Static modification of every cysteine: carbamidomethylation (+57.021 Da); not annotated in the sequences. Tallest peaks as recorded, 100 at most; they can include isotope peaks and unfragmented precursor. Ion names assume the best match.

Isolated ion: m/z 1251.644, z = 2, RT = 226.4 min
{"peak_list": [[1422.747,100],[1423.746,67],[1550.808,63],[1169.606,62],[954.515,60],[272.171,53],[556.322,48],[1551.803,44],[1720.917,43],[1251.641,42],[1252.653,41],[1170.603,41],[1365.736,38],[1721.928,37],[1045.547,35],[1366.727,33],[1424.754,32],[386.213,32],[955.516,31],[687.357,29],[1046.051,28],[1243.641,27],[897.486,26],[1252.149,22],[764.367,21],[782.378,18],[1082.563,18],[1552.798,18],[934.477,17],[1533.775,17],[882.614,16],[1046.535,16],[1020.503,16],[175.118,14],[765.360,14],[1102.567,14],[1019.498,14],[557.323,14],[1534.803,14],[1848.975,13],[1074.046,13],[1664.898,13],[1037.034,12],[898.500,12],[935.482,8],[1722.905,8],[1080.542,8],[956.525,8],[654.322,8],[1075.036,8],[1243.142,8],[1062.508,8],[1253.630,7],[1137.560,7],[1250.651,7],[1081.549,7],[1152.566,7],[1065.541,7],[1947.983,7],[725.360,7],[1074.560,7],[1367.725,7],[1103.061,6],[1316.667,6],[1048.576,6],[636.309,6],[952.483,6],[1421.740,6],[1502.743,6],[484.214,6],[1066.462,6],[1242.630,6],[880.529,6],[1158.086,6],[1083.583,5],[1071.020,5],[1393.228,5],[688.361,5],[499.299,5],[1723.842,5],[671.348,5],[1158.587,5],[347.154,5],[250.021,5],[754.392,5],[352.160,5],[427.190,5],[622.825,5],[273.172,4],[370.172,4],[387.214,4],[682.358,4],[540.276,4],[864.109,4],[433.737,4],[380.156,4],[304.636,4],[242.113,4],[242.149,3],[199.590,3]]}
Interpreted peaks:
- 175.118: y1
- 242.113: PGS internal
- 242.149: IQ internal
- 272.171: y2
- 273.172: y2 isotope
- 370.172: PGSQ internal
- 386.213: y3
- 387.214: y3 isotope
- 427.190: PGSQG internal
- 499.299: y4
- 540.276: PGSQGI internal
- 556.322: y5
- 557.323: y5 isotope
- 636.309: b8-H2O
- 654.322: b8
- 687.357: y6
- 688.361: y6 isotope
- 764.367: b9-H2O
- 765.360: b9-NH3
- 782.378: b9
- 897.486: y8
- 934.477: b11-H2O
- 935.482: b11-H2O isotope
- 952.483: b11
- 954.515: y9
- 955.516: y9 isotope
- 956.525: y9 2nd isotope
- 1037.034: y21-NH3 2+
- 1045.547: y21 2+
- 1046.051: y21 2+ isotope
- 1065.541: y10-NH3
- 1074.046: y22 2+
- 1080.542: b12
- 1081.549: b12 isotope
- 1082.563: y10
- 1102.567: y23 2+
- 1103.061: y23 2+ isotope
- 1137.560: b13
- 1152.566: y11-NH3
- 1158.086: y24-NH3 2+
- 1158.587: y24-NH3 2+ isotope
- 1169.606: y11
- 1170.603: y11 isotope
- 1242.630: p-H2O 2+
- 1243.142: p-H2O 2+ isotope
- 1251.641: p 2+
- 1252.149: p 2+ isotope
- 1252.653: p 2+ 2nd isotope
- 1316.667: b15-NH3
- 1365.736: y13
- 1422.747: y14
- 1423.746: y14 isotope
- 1424.754: y14 2nd isotope
- 1533.775: y15-NH3
- 1550.808: y15
- 1551.803: y15 isotope
- 1552.798: y15 2nd isotope
- 1720.917: y17
- 1721.928: y17 isotope
- 1848.975: y18
Candidate peptides:
- GIQGGPGSQGIQGPVSQGPLMGLNPR - 0.99
PTMs: none | Calculated mass: 2501.2809 Da | Taxon: Homo sapiens

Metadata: The sample under study is from Homo sapiens. Recorded for this sample: strain: K562; treatment: none (nuclear proteome); extract: nuclear extract, FASP digest; method: label-free, SAX fractionation; fraction: SAX pH 11. Method used for fragmentation: HCD.